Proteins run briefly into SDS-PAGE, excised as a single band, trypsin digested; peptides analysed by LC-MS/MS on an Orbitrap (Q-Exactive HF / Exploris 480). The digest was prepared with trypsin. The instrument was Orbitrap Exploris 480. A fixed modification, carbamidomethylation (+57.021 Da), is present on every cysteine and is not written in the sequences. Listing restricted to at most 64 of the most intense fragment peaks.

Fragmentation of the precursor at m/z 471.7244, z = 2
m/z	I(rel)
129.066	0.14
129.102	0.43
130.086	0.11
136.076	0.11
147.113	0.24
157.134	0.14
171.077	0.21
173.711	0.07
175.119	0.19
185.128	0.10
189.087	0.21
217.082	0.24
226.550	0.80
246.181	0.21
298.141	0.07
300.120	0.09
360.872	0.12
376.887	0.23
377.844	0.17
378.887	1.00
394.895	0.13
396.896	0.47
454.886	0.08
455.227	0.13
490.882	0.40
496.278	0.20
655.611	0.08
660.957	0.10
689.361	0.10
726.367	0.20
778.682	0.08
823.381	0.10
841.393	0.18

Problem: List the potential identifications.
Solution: TDTESYVK
Certainty: confident

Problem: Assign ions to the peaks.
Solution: [(129.102, "y1-H2O"), (130.086, "y1-NH3"), (136.076, "Imm-Y"), (147.113, "y1"), (189.087, "a2"), (217.082, "b2"), (246.181, "y2"), (300.120, "b3-H2O"), (496.278, "y4"), (726.367, "y6"), (823.381, "y7-H2O"), (841.393, "y7")]

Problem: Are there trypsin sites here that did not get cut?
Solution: No missed sites.

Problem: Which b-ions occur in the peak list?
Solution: b2.

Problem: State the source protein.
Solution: NEDD8-activating enzyme E1 regulatory subunit (DAEQUDRAFT_717458, A0A165LSR8, Daedalea quercina), residues 351 to 358; number of other genes with the same peptide: 1.

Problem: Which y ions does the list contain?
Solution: y1, y2, y4, y6 and y7.